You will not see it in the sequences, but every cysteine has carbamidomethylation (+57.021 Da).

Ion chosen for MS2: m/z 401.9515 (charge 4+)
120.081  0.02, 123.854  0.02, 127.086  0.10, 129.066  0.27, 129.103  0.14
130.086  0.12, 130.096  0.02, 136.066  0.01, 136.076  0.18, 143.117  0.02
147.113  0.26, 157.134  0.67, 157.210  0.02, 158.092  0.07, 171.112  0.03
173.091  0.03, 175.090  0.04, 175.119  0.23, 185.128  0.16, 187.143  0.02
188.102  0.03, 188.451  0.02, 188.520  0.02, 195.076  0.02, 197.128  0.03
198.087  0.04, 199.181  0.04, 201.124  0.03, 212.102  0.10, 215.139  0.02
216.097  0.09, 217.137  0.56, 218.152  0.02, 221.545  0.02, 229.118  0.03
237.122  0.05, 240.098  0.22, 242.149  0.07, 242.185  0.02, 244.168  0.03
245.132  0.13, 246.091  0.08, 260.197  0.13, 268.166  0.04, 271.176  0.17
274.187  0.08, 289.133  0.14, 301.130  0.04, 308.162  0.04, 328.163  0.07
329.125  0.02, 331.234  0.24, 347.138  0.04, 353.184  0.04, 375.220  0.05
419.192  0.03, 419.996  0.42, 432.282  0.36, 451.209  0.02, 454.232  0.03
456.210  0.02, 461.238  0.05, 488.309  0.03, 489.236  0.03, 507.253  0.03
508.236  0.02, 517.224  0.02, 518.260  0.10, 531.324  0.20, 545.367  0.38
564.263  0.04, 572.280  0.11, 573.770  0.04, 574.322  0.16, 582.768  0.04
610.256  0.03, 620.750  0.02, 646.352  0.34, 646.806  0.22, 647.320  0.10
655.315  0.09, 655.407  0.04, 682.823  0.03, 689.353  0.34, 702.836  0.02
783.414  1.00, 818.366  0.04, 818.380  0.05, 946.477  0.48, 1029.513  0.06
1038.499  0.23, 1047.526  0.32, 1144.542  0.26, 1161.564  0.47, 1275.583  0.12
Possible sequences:
* ALGAMNTYHDEVRK (0.99)
Modified residues: none | Chemical formula: C68H109N21O22S | Monoisotopic mass: 1603.7777 Da | Error: -0.5 ppm | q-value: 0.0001 | Precursor neutral mass: 1603.777 Da | Residues whose order the peaks leave open: A1-L2, E11-R13
Annotated peaks:
mz,ion
129.066,int GA
129.103,y1-H2O
130.086,y1-NH3
136.076,immonium Y
143.117,int LG-CO
147.113,y1
157.134,a2
171.112,int LG
185.128,b2
188.102,int NT-CO
198.087,int NT-H2O
201.124,int EV-CO
216.097,int NT
229.118,int EV
242.149,b3
246.091,int MN
301.130,int YH
329.125,int MNT-H2O
347.138,int MNT
531.324,y4
572.280,y9-H2O++
646.352,y5
646.806,y10++
783.414,y6
946.477,y7
1029.513,y8-H2O
1047.526,y8
1144.542,y9-NH3
1161.564,y9
1275.583,y10-NH3

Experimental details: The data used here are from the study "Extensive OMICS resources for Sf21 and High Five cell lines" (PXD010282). Species in the dataset: Spodoptera frugiperda and Trichoplusia ni. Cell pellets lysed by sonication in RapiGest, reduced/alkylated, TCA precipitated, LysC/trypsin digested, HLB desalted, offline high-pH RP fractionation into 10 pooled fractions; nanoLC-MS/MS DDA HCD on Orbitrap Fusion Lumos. The proteins underwent trypsin digestion. Note that fragments of known charge are reported as if singly charged.